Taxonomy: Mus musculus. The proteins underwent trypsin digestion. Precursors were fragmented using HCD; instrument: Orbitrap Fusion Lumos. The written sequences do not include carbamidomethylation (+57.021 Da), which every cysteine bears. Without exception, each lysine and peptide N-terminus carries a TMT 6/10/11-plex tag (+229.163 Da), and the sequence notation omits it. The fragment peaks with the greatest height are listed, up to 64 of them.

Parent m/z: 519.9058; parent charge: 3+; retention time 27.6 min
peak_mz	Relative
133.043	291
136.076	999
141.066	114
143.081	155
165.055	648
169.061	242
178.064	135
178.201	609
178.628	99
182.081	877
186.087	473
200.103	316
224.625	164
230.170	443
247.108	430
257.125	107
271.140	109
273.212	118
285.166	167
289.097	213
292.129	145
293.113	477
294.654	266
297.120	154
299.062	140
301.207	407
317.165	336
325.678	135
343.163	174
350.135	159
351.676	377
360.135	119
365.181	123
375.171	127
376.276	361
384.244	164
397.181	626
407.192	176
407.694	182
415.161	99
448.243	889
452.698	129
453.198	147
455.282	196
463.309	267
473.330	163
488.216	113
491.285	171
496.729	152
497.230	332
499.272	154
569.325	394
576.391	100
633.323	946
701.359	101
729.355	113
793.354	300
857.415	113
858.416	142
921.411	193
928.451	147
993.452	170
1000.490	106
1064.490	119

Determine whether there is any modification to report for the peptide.
Yes, this peptide has oxidation on M2.

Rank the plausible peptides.
AM[Oxidation]ANCQAAQGQY [99%]

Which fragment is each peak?
y1 +Y (182.081) | b1 +A (301.207) | b2 +M[Oxidation] (448.243) | b4 +AN (633.323) | b5 +C (793.354) | b6 +Q (921.411) | y2-H2O (292.129) | y2-NH3 (293.113) | y3-NH3 (350.135) | b2-CH4SO (384.244) | b3-CH4SO (455.282) | b4-CH4SO (569.325) | b5-CH4SO (729.355) | b6-CH4SO (857.415) | b7-CH4SO (928.451) | a1 (273.212) | a3 (491.285) | internal AQG (257.125) | internal QAA (271.140) | internal CQA (360.135) | Imm-C(cam) (133.043) | Imm-Y (136.076) | tag ion (230.170)

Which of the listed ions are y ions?
y1.